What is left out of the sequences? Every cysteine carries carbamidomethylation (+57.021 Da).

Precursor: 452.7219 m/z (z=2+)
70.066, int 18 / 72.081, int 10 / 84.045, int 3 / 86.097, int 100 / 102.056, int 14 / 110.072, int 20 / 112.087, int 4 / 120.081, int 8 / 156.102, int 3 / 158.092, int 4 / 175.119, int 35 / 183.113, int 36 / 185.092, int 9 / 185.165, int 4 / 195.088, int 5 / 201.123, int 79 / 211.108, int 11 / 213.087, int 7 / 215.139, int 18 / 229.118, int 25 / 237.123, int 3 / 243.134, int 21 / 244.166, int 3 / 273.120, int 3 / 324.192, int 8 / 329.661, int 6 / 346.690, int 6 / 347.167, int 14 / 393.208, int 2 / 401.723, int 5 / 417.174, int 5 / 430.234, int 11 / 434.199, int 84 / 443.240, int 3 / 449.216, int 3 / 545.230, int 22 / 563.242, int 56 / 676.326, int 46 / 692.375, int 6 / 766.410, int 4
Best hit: EVLESGDR
Probability: 0.99
Modifications: none; Elemental formula: C36H61N11O16; Theoretical neutral mass: 903.4298 Da; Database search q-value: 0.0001; Species: Frankia alni; Measured neutral mass: 903.429 Da
Peaks accounted for:
immonium V 72.081
immonium E-H2O 84.045
immonium L/I 86.097
a1 102.056
immonium R-NH3 112.087
y1-NH3 158.092
y1 175.119
a2 201.123
b2-H2O 211.108
internal LE-CO 215.139
b2 229.118
internal LE 243.134
y2-NH3 273.120
b3-H2O 324.192
y6-H2O++ 329.661
y3 347.167
y4-NH3 417.174
y4 434.199
y5-H2O 545.230
y5 563.242
y6 676.326

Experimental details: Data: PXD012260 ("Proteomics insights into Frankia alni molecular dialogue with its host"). The sample was taken from Frankia alni ACN14a. Sample details: strain: ACN14a. Enzymatic digestion was performed using trypsin. The data come from Q Exactive.